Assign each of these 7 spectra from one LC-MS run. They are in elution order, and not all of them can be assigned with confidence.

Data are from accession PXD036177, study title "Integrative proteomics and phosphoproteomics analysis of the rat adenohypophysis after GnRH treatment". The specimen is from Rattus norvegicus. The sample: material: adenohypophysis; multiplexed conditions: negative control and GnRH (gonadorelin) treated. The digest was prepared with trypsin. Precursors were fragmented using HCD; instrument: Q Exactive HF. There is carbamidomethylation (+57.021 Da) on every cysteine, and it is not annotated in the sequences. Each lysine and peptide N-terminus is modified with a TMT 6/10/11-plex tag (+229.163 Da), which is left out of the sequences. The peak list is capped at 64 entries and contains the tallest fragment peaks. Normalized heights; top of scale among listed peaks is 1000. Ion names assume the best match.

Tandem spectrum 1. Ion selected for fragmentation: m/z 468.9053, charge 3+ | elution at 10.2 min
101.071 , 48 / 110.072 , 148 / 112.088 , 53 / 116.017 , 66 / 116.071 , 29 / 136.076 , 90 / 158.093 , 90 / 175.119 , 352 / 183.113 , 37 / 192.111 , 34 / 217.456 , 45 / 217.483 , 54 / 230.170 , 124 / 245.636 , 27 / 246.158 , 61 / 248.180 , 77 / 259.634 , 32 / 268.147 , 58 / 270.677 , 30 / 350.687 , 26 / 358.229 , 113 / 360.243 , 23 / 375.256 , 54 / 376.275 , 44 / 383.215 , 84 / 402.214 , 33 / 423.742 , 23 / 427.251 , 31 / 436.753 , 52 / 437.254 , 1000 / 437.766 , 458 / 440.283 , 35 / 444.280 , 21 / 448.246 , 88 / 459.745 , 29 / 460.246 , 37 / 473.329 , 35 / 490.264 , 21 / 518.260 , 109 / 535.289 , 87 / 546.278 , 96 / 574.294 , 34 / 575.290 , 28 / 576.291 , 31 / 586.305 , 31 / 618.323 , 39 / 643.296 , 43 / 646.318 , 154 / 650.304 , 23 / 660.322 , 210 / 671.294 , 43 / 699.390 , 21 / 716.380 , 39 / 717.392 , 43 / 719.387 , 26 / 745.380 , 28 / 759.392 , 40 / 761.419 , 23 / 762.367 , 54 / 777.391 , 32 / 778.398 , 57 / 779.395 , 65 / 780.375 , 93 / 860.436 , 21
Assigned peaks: y1 +R (175.12), y2 +A (246.16), y3 +H (383.22), y3++ (192.11), y4 +Y (546.28), y5 +N (660.32), y6 +V (759.39), b1 +Q (358.23), b2 +C (518.26), b3 +Q (646.32), b4 +V (745.38), y1-NH3 (158.09), y5-NH3 (643.30), a2 (490.26), a3 (618.32), a4 (717.39), Q immonium (101.07), H immonium (110.07), R-NH3 immonium (112.09), Y immonium (136.08), whole tag (230.17)
Matches: {"QCQVNYHAR": "very strong"}
Mods: only the fixed ones
Precursor error: +0.7 ppm
Bonds covered: 8 of 8
Precursor neutral mass: 1403.694 Da

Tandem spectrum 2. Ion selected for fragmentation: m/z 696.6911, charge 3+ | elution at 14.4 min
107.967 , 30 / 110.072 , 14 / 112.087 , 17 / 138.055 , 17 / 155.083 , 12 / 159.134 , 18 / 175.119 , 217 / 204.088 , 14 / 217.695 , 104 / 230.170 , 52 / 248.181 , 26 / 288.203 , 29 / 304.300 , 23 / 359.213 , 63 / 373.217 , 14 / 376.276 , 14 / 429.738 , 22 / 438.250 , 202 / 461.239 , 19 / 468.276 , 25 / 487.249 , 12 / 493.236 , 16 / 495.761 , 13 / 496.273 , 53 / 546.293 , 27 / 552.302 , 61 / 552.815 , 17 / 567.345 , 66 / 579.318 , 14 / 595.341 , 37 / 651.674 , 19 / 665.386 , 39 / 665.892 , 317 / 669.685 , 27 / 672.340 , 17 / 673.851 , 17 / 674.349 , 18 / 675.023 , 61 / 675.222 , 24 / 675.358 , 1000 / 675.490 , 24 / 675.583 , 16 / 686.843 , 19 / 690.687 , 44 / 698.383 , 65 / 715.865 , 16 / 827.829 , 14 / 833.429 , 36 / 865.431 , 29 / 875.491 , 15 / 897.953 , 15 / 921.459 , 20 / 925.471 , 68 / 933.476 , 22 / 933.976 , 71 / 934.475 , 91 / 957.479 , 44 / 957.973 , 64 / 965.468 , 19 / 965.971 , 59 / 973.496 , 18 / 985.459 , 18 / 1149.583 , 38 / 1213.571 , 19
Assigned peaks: y1 +R (175.12), y5 (875.49), y5++ (438.25), y6++ +D (495.76), y7++ +I (552.30), y9++ +NE (673.85), y12++ +HVM[Oxidation] (865.43), b1 +E (359.21), b2 +H (496.27), b3 +V (595.34), b6 +M[Oxidation]NE (985.46), b6++ (493.24), b8 +ID (1213.57), b12++ (957.48), y5-NH3++ (429.74), y6-NH3 (973.50), y6-NH3++ (487.25), y12-CH4SO++ (833.43), b6-CH4SO (921.46), b8-CH4SO (1149.58), a2 (468.28), a3 (567.35), parent-CH4SO+++ (675.36), parent-H2O+++ (690.69), H immonium (110.07), R-NH3 immonium (112.09), whole tag (230.17), y9++ isotope (674.35), b12++ isotope (957.97)
Matches: {"EHVM[Oxidation]NEIDNNKDR": "very strong"}
Mods: oxidation on M4
Precursor error: +2.1 ppm
Bonds covered: 8 of 12
Taxon: Rattus norvegicus
Precursor neutral mass: 2087.051 Da

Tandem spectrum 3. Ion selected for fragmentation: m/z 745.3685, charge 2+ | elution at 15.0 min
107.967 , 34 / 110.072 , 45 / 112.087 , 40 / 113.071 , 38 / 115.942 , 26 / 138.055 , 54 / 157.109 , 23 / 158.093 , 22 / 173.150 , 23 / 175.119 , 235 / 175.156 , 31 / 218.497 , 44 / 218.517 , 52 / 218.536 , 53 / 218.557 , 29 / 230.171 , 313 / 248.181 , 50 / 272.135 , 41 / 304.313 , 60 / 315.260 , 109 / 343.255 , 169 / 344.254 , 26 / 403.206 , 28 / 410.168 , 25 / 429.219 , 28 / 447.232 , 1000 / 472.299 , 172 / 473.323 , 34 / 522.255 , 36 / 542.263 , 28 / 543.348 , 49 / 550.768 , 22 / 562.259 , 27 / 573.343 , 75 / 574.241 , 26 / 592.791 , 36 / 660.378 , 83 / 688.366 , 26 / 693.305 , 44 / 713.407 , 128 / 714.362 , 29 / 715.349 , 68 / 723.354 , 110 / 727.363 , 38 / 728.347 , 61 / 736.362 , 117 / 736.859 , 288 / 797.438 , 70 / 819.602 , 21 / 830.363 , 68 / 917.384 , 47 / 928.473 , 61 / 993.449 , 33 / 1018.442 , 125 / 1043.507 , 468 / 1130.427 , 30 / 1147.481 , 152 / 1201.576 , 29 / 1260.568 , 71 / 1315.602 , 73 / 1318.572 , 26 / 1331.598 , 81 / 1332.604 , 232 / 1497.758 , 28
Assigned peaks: y1 +R (175.12), y4 +GTN (447.23), y5 +D (562.26), y6 +M (693.31), y7 +H (830.36), y8 +S (917.38), y9 +T (1018.44), y10 +E (1147.48), y10++ (574.24), b1 +I (343.26), b2 +E (472.30), b3 +T (573.34), b4 +S (660.38), b5 +H (797.44), b6 +M (928.47), b7 +D (1043.51), b7++ (522.26), b8++ +G (550.77), b9 +T (1201.58), y1-H2O (157.11), y1-NH3 (158.09), y2-NH3 (272.14), y4-H2O (429.22), a1 (315.26), parent-H2O++ (736.36), parent-NH3++ (736.86), H immonium (110.07), R-NH3 immonium (112.09), whole tag (230.17)
Matches: {"IETSHMDGTNR": "very strong"}
Mods: only the fixed ones
Precursor error: +2.1 ppm
Bonds covered: 10 of 10
Precursor neutral mass: 1488.722 Da

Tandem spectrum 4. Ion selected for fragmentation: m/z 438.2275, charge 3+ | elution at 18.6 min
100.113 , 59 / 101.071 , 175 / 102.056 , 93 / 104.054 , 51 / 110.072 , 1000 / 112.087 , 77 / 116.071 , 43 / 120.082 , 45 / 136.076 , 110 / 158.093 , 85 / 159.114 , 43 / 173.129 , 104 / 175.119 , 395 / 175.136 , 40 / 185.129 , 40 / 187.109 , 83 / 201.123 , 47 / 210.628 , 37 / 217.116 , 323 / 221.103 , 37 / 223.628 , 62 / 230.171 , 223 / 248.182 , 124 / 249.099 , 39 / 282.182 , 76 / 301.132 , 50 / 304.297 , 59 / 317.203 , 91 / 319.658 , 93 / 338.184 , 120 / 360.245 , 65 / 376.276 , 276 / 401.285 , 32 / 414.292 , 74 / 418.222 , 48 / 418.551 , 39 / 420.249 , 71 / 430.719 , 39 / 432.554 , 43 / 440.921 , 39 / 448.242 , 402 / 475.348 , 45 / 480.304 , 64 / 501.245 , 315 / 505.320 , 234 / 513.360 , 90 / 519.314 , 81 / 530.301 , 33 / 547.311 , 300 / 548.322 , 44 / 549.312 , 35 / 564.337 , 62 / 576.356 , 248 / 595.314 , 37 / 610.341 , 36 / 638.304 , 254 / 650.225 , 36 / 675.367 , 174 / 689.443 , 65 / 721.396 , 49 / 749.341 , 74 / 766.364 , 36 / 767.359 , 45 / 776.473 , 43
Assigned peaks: y1 +R (175.12), y2 +Y (338.18), y3 +Y (501.25), y4 +H (638.30), y4++ (319.66), y5 +Q (766.36), b1 +S (317.20), b2 +M (448.24), b3 +V (547.31), b4 +Q (675.37), y1-NH3 (158.09), y5-NH3 (749.34), a2 (420.25), a3 (519.31), parent-NH3+++ (432.55), int. HY (301.13), Q immonium (101.07), M immonium (104.05), H immonium (110.07), R-NH3 immonium (112.09), Y immonium (136.08), whole tag (230.17)
Matches: {"SMVQHYYR": "very strong"}
Mods: only the fixed ones
Precursor error: +0.8 ppm
Bonds covered: 7 of 7
Taxon: Rattus norvegicus
Precursor neutral mass: 1311.661 Da

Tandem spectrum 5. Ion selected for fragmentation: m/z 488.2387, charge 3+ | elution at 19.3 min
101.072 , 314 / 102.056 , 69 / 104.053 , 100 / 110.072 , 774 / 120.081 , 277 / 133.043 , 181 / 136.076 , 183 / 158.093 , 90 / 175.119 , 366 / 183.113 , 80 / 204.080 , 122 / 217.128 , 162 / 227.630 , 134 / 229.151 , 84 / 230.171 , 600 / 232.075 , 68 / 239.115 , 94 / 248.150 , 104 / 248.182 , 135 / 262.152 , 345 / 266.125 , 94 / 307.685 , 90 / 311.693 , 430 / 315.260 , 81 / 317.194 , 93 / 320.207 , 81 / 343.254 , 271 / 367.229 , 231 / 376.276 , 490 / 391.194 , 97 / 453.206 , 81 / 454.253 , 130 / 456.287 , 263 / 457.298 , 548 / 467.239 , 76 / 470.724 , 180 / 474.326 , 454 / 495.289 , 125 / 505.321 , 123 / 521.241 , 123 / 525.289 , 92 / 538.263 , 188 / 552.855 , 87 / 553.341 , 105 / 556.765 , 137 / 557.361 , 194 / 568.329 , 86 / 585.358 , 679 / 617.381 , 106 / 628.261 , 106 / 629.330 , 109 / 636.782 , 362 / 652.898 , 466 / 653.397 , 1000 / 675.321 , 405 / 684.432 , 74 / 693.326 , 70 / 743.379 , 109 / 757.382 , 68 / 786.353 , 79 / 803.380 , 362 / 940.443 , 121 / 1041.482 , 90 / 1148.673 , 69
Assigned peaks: y1 +R (175.12), y3 +AA (317.19), y4 +H (454.25), y4++ (227.63), y5 +A (525.29), y1-NH3 (158.09), E immonium (102.06), M immonium (104.05), H immonium (110.07), whole tag (230.17)
Matches: {"MSVEDM[Oxidation]AHAAR": "weak", "M[Oxidation]SVEDMAHAAR": "very weak"}
The fragments leave the site open.
Precursor neutral mass: 1461.694 Da

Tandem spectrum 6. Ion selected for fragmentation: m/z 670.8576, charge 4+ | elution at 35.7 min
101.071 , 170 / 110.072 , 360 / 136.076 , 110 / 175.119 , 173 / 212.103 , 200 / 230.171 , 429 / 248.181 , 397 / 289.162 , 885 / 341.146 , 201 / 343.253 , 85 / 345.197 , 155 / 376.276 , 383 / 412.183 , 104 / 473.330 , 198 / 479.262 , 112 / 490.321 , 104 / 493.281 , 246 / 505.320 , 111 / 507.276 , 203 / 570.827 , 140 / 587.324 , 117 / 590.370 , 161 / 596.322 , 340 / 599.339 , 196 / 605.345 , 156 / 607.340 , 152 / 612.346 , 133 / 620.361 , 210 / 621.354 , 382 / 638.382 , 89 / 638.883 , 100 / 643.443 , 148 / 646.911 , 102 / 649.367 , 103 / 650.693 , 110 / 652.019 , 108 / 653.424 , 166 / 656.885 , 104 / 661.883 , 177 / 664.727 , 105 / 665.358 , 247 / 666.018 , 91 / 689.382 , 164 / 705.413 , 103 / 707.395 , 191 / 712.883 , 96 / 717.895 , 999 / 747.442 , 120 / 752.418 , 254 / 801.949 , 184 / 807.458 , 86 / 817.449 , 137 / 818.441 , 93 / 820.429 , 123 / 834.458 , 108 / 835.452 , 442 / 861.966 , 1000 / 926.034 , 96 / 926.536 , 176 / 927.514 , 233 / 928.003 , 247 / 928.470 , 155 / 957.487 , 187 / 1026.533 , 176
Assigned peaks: y1 +K (376.28), y2 +E (505.32), y5 +DEA (820.43), y6 +H (957.49), y11++ (717.90), b2 +YN (507.28), b3 +L (620.36), b4 +S (707.40), b5 +Q (835.45), b4-H2O (689.38), b5-H2O (817.45), a5 (807.46), int. PNE (341.15), int. PNEA (412.18), Q immonium (101.07), H immonium (110.07), Y immonium (136.08), whole tag (230.17)
Matches: {"YNLSQPNEAPPLAVHDEAEK": "strong"}
Mods: only the fixed ones
Precursor error: +3.8 ppm
Bonds covered: 9 of 19
Taxon: Rattus norvegicus
Precursor neutral mass: 2679.401 Da

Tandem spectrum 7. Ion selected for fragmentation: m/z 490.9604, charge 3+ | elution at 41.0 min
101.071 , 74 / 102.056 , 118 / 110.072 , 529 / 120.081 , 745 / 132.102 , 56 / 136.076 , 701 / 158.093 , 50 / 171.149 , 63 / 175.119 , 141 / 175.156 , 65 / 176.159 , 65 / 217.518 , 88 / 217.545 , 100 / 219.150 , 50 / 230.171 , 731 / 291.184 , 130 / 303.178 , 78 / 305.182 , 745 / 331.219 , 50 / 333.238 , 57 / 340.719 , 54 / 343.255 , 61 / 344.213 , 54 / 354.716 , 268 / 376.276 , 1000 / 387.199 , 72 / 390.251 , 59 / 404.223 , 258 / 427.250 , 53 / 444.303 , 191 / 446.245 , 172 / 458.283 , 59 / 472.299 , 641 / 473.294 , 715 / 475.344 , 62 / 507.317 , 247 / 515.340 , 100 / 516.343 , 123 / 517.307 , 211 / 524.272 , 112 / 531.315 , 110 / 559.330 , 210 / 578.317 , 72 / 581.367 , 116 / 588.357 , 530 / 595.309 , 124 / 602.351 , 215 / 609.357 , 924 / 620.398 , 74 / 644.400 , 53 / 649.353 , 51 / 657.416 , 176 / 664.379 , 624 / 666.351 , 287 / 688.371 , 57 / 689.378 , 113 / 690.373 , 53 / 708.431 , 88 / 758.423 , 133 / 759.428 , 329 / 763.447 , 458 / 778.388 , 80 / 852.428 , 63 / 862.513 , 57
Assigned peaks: y1 +R (175.12), y3 +GA (303.18), y4 +T (404.22), y5 +L (517.31), y6 +F (664.38), y7 +V (763.45), y8 +V (862.51), b1 +L (343.26), b2 +E (472.30), b3 +H (609.36), b3++ (305.18), b4 +V (708.43), b4++ (354.72), y1-NH3 (158.09), y4-NH3 (387.20), a2 (444.30), a3 (581.37), E immonium (102.06), H immonium (110.07), F immonium (120.08), whole tag (230.17)
Matches: {"LEHVVFLTGAR": "very strong"}
Mods: only the fixed ones
Precursor error: +2.5 ppm
Bonds covered: 9 of 10
Taxon: Rattus norvegicus
Precursor neutral mass: 1469.859 Da